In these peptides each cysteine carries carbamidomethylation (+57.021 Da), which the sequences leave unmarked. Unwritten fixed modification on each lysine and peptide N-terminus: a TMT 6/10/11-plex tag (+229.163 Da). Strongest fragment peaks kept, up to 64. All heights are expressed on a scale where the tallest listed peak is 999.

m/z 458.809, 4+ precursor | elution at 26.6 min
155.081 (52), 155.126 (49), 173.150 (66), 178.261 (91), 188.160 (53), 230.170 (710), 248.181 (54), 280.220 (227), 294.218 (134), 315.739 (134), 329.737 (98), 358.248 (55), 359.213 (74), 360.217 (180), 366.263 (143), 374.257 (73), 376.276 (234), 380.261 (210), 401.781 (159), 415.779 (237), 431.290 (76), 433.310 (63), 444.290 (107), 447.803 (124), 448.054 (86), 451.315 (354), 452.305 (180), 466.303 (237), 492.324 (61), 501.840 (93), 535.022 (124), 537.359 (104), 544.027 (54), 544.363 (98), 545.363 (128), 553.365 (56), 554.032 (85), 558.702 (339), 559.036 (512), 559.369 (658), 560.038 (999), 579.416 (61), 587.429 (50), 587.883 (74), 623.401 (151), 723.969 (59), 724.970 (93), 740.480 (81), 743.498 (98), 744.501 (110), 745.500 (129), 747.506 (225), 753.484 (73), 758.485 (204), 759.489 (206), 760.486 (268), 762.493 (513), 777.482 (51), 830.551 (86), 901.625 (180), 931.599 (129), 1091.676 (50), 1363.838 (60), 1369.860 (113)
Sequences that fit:
#1 KATATPAKK (confidence 99%)
Modified residues: only the fixed ones | Calculated monoisotopic mass: 1831.2066 Da | Share of listed intensity explained: 29% | Backbone bonds with an ion: 6 of 8 | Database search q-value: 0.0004 | Observed mass: 1831.207 Da
Identified fragments:
m/z 230.170: intact tag
m/z 294.218: b1^2
m/z 329.737: b2^2
m/z 376.276: y1
m/z 380.261: b3^2
m/z 415.779: b4^2
m/z 451.315: y4^2
m/z 466.303: b5^2
m/z 501.840: y5^2
m/z 537.359: y6^2
m/z 587.429: b1
m/z 587.883: y7^2
m/z 623.401: y8^2
m/z 830.551: b4
m/z 901.625: y4
m/z 931.599: b5

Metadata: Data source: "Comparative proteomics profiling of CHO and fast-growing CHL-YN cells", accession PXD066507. Sample from Cricetulus griseus. Conditions of this sample: tmt channels: CHO-K1-IgG cells, CHL-YN-IgG cells, lung tissue (triplicates); fraction: 23. Digest: trypsin. MS instrument: Orbitrap Fusion Lumos | fragmentation: HCD.